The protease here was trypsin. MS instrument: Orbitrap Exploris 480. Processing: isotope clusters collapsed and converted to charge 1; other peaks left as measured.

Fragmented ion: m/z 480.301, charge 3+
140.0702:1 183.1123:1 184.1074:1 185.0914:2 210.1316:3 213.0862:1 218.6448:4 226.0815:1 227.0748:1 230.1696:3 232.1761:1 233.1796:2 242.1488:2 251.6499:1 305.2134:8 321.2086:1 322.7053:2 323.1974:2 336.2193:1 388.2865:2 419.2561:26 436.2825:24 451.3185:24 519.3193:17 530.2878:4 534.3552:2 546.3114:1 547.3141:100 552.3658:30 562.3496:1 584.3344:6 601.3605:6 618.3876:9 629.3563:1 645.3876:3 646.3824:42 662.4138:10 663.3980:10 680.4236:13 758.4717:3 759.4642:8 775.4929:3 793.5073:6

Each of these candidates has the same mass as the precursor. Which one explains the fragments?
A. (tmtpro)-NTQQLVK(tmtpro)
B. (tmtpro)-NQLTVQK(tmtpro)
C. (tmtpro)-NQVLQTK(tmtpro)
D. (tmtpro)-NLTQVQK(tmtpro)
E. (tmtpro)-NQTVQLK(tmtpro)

Option C.

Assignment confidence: high
Ion assignments:
242.1488 → int LQ
305.2134 → cleaved tag
419.2561 → b1+
451.3185 → y1+
519.3193 → a2+
530.2878 → b2-NH3+
534.3552 → y2-H2O+
547.3141 → b2+
552.3658 → y2+
618.3876 → a3+
629.3563 → b3-NH3+
646.3824 → b3+
662.4138 → y3-H2O+
663.3980 → y3-NH3+
680.4236 → y3+
759.4642 → b4+
775.4929 → y4-H2O+
793.5073 → y4+